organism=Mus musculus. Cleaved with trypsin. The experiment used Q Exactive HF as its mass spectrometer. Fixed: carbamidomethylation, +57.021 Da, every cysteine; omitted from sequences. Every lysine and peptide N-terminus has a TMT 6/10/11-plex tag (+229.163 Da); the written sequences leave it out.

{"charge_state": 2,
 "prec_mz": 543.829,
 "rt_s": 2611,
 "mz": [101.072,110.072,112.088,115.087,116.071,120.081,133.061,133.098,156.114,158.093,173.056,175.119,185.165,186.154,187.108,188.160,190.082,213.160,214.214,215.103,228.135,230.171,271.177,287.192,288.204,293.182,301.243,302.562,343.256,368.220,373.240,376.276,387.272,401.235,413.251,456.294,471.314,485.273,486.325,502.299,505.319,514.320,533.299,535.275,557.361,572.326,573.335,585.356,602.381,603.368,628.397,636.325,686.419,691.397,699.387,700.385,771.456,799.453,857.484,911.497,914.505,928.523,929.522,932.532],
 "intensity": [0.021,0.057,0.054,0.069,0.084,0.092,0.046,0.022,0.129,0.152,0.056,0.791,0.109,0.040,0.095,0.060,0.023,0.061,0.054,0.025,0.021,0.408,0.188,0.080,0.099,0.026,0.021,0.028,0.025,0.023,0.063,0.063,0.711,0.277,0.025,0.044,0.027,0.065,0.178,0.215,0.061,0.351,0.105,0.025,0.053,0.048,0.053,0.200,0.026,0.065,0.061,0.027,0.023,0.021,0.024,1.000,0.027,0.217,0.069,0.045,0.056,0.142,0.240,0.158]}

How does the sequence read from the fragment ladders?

Precursor m/z 543.829, charge 2+, neutral mass 1085.643 Da.

Reading from the C-terminal end, the y series starts at water plus a proton (19.018):
y1 175.119: +156.101 = R
y2 288.204: +113.085 = L/I
y3 387.272: +99.068 = V
y4 502.299: +115.027 = maybe D
y5 573.335: +71.036 = A
y6 686.419: +113.084 = L/I
Gap between the last y ion and the whole peptide (MH+): 400.23 = a gap that fits G + N, after taking off the terminal +229.16 (order open)

Take a proton (1.007) as the start and read the b series from the N-terminus:
b1 287.192: +286.185 = G with the terminal +229.16
b2 401.235: +114.043 = N
b3 514.320: +113.085 = L/I
b4 585.356: +71.036 = A
b5 700.385: +115.029 = maybe D
b6 799.453: +99.068 = V
Last b ion to MH+ minus water: 269.19 = a gap that fits L/I + R (order open)

Putting the steps together: GNLA[gap 115.029]VLR. This is not a full sequence. L stands for leucine or isoleucine, which have the same mass.

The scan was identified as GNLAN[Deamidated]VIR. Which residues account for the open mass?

- N[Deamidated]: calculated 115.027, observed 115.029
Peptide mass: 1085.640 Da (calculated).

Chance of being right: 99%
Peak identities: 700.39 is b5 | 175.12 is y1 | 387.27 is y3 | 230.17 is cleaved tag | 514.32 is b3 | 401.24 is b2 | 799.45 is b6 | 502.30 is y4 | 585.36 is b4 | 271.18 is y2-NH3 | 486.33 is a3 | 158.09 is y1-NH3 | 185.17 is internal VI-CO | 288.20 is y2 | 187.11 is internal N[Deamidated]V-CO | 287.19 is b1 | 485.27 is y4-NH3 | 373.24 is a2 | 213.16 is internal VI | 112.09 is Imm-R-NH3 | 573.34 is y5 | 557.36 is a4 | 771.46 is a6 | 215.10 is internal N[Deamidated]V | 686.42 is y6 | 228.14 is internal NL